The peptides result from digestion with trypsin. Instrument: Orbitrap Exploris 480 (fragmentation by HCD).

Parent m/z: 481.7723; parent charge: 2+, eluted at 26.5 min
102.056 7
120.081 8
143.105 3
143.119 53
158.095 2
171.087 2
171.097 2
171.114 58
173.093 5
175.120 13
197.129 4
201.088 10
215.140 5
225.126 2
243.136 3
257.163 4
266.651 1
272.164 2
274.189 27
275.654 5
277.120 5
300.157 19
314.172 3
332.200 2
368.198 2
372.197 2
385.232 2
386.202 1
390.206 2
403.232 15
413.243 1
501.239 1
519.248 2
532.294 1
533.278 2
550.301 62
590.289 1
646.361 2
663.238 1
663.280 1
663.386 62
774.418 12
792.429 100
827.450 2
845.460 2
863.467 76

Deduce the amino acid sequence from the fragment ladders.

At charge 2+, a precursor m/z of 481.7723 gives a neutral mass of 961.530 Da.

y ladder (C-terminus first), start = water + proton (19.018):
y1 175.120: +156.102 = R
y2 274.189: +99.069 = V
y3 403.232: +129.043 = E
y4 550.301: +147.069 = F
y5 663.386: +113.085 = L/I
y6 792.429: +129.043 = E
y7 863.467: +71.038 = A
MH+ minus the last y ion: 99.07 = V

Take a proton (1.007) as the start and read the b series from the N-terminus:
b2 171.114: +170.107 = a mass that would fit A + V, or G + L/I
b3 300.157: +129.043 = E
b4 413.243: +113.086 = L/I

We match the spectrum to VAELFEVR, calculated mass 961.523 Da. The steps do not tell L from I, so the letters chosen there are not shown by the ladders.

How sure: very strong, 99%
Labelled peaks:
175.120: y1 +R
274.189: y2 +V
403.232: y3 +E
550.301: y4 +F
275.654: y4++
663.386: y5 +L
332.200: y5++
792.429: y6 +E
863.467: y7 +A
171.114: b2 +VA
300.157: b3 +E
413.243: b4 +L
158.095: y1-NH3
257.163: y2-NH3
386.202: y3-NH3
532.294: y4-H2O
533.278: y4-NH3
266.651: y4-H2O++
646.361: y5-NH3
774.418: y6-H2O
845.460: y7-H2O
143.119: a2
272.164: a3
173.093: internal AE-CO
201.088: internal AE
215.140: internal EL-CO
225.126: internal EL-H2O
243.136: internal EL
277.120: internal FE
314.172: internal AEL
390.206: internal ELF
519.248: internal ELFE
102.056: immonium E
120.081: immonium F